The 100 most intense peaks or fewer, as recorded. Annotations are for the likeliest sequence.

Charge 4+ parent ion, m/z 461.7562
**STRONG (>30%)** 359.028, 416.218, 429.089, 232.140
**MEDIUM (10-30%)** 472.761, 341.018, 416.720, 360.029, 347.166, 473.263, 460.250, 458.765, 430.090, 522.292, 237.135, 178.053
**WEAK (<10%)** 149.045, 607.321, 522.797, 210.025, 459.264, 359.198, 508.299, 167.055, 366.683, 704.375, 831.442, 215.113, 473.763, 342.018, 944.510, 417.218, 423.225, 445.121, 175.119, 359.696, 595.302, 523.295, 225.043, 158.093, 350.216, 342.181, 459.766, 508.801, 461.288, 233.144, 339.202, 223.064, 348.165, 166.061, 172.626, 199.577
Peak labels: 416.218 b7 2+ | 232.140 y2 | 472.761 b8 2+ | 416.720 b7 2+ iso1 | 347.166 y3 | 473.263 b8 2+ iso1 | 522.292 b9 2+ | 237.135 b2 | 607.321 y5 | 522.797 b9 2+ iso1 | 359.198 b6 2+ | 704.375 y6 | 831.442 b7 | 215.113 y2-NH3 | 473.763 b8 2+ iso2 | 944.510 b8 | 417.218 b7 2+ iso2 | 175.119 y1 | 359.696 b6 2+ iso1 | 523.295 b9 2+ iso2 | 158.093 y1-NH3 | 350.216 b3 | 342.181 int(PPF) | 233.144 y2 iso1
Possible sequences:
1) VHLMVHNLVPPFLDGR: 0.99
Mods: none
Formula: C85H134N24O20S
Calculated mass: 1842.9927 Da
Explained intensity: 44%
Bonds covered: 11 of 15
Residues the ladder does not order: V1-H2, M4-H6, F12-L13

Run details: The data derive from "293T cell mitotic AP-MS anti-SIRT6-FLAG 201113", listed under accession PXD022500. Origin (species): Homo sapiens. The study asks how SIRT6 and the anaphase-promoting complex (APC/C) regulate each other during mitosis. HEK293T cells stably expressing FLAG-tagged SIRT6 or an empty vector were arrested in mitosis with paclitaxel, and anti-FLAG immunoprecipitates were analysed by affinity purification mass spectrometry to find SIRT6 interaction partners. Experimental condition: strain: HEK293T; material: cells; treatment: paclitaxel (mitotic arrest); time: mitosis; medium: DMEM with 10% fetal bovine serum; extract: anti-FLAG immunoprecipitation, in-gel digest. Peptides were produced with trypsin as the protease. Instrument: Q Exactive HF, HCD.